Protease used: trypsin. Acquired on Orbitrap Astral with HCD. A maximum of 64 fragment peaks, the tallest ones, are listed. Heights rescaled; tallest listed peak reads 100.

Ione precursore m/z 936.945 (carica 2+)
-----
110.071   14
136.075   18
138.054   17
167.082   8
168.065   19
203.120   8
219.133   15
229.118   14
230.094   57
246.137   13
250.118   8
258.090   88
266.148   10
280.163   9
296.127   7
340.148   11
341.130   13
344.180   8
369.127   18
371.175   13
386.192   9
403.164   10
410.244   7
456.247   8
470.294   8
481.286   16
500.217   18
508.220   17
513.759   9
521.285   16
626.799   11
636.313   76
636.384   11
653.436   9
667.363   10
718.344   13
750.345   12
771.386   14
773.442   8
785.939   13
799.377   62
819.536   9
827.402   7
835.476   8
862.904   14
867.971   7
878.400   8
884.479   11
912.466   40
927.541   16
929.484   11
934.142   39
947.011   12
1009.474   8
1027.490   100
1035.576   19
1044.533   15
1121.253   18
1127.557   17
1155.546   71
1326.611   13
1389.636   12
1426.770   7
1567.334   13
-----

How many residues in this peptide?
Length: 13 residues.

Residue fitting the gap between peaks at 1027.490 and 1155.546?
It works out to 128.056, which fits glutamine (Q) (residue mass 128.059).

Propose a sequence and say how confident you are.
(+304.21)-TDDYLDQPC(+57.02)LETV (confidence 0.99)

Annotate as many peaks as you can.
{"136.075": "imm. Y", "219.133": "y2", "344.180": "internal LET", "371.175": "internal PC(+57.02)L", "403.164": "internal C(+57.02)LE", "500.217": "internal PC(+57.02)LE", "521.285": "b2", "636.313": "b3", "718.344": "y6", "771.386": "a4", "799.377": "b4", "912.466": "b5", "1009.474": "b6-H2O", "1027.490": "b6", "1127.557": "a7", "1155.546": "b7"}

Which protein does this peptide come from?
Rab GDP dissociation inhibitor alpha (GDI1, P31150), residues 194 to 206.

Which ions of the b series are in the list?
b2, b3, b4, b5, b6 and b7.

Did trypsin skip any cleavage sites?
Count: 0.